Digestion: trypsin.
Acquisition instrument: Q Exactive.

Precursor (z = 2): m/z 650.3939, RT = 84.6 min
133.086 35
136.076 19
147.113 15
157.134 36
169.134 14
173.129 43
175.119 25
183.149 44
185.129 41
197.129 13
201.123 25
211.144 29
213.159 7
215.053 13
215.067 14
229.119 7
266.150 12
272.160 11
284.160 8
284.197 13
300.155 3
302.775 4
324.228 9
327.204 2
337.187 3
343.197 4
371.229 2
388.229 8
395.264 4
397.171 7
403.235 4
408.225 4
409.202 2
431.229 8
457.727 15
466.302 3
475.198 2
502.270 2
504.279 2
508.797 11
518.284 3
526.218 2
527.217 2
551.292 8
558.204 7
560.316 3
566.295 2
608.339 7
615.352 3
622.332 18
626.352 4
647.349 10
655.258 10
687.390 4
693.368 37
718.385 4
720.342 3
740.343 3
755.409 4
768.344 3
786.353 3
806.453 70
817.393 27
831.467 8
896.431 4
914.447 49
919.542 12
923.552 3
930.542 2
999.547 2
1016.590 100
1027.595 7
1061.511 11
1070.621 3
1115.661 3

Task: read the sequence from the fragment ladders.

Charge 2+ and m/z 650.3939 put the neutral mass of the precursor at 1298.773 Da.

y series, read from the C-terminus, starting from water plus a proton (19.018):
y1 175.119: +156.101 = R
y? 388.229: +213.110 = possibly G + R, or N + V
y? 551.292: +163.063 = Y
y? 622.332: +71.040 = A
y? 693.368: +71.036 = A
y? 806.453: +113.085 = L/I
y? 919.542: +113.089 = L/I
y? 1016.590: +97.048 = P
y? 1115.661: +99.071 = V
Intact peptide (MH+) less the final y ion: 184.12 = possibly A + L/I

b series, read from the N-terminus, beginning at a proton (1.007):
b2 185.129: +184.122 = possibly A + L/I
b3 284.197: +99.068 = V

Putting the steps together: [184.122 Da]VPLLAAY[213.110 Da]R. This is not a full sequence. Mass does not tell L from I, so L stands for either.

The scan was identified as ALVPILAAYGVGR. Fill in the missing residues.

- AL: calculated 184.121, observed 184.122
- GVG: calculated 213.111, observed 213.110
Peptide mass: 1298.771 Da (calculated).

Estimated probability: 99%
Marked peaks: Y immonium 136.076; a2 157.134; internal VP-CO 169.134; y1 175.119; internal PI-CO 183.149; b2 185.129; internal VP 197.129; internal PI 211.144; internal LV 213.159; b3 284.197; internal PIL 324.228; y4 388.229; internal PILA 395.264; internal PILAA 466.302; y10²⁺ 508.797; y5 551.292; y6 622.332; y7 693.368; y8 806.453; y9 919.542; y10 1016.590; y11 1115.661